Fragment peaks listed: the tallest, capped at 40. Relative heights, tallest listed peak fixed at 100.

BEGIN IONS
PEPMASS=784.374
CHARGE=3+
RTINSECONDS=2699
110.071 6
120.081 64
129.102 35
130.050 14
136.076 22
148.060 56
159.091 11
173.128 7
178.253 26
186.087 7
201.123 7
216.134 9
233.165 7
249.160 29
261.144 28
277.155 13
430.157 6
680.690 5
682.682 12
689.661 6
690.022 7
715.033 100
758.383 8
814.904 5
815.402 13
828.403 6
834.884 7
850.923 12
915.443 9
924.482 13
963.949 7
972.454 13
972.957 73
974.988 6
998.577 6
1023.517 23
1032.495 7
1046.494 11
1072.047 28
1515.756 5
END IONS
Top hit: YISKTYKIDSWENAEDFLE
Match probability: 0.90
Modifications: none; Elemental formula: C108H155N23O36; Calculated mass: 2350.1005 Da; Bond coverage: 5 of 18; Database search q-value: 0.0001; From protein: Nucleolar GTP-binding protein 2 (GNL2, Q13823); Measured neutral mass: 2350.100 Da; Residues the ladder does not order: Y1-I2, S3-N13, A14-D16
Ions assigned: 148.06 = y1; 261.14 = y2; 277.16 = b2; 814.90 = b13^2+; 972.45 = b16^2+; 130.05 = y1-18; 963.95 = b16-17^2+; 249.16 = a2; 430.16 = internal NAED; 120.08 = immonium F; 136.08 = immonium Y; 159.09 = immonium W

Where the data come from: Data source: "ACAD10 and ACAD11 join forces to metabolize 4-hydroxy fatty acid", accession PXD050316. Biological source: Homo sapiens. Sample conditions: material: cell lysate affinity pull-down; extract: anti-HA pull-down. The protein sample was treated with Glu-C for digestion. Instrument: Orbitrap Fusion Lumos, HCD.